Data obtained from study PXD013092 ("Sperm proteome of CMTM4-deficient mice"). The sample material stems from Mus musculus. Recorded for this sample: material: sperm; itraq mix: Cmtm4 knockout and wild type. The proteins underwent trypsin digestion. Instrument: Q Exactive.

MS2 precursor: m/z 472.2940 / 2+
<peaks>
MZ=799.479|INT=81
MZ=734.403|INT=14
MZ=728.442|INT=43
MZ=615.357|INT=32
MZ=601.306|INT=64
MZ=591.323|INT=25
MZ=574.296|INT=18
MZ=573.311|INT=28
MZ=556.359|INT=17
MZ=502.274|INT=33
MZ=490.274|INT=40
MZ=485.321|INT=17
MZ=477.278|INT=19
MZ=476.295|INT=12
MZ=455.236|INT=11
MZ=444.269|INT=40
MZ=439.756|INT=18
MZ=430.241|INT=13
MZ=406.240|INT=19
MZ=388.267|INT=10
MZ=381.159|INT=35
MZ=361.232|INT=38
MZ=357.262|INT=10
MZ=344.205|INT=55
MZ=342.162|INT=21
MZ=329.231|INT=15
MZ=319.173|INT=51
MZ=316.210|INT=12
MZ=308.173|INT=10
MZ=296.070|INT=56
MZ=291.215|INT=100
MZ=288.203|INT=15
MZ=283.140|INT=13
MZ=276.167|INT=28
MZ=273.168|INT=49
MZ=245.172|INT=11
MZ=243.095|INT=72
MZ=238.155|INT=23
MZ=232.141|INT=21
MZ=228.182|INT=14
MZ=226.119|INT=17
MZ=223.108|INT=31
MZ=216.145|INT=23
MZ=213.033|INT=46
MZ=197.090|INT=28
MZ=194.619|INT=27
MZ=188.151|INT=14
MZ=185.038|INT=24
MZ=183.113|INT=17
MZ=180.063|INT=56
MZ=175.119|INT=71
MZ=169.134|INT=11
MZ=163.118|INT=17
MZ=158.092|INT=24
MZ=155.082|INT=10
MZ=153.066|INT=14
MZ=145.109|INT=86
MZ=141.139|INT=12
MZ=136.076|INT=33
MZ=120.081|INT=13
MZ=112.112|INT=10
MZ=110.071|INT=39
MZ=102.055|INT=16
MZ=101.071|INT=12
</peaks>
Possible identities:
- (itraq4)-ALLGGNVR, probability 90%
Modified residues: an iTRAQ 4-plex tag on the N-terminus | Elemental formula: C38[13C]3H74N13[15N]O11 | Precursor error: +0.2 ppm | Matched intensity: 19% | Backbone bonds with an ion: 5 of 7 | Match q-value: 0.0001 | Protein match: Long-chain-fatty-acid--CoA ligase 4 (Acsl4, Q9QUJ7) | Order taken from the database: N6-V7
Peak assignments:
ion	m/z
intact tag	145.109
y(1)	175.119
y(7)	728.442
y(5)	502.274
y(6)	615.357
y(1)-NH3	158.092
b(1)	216.145
b(5)	556.359
b(2)	329.231
a(1)	188.151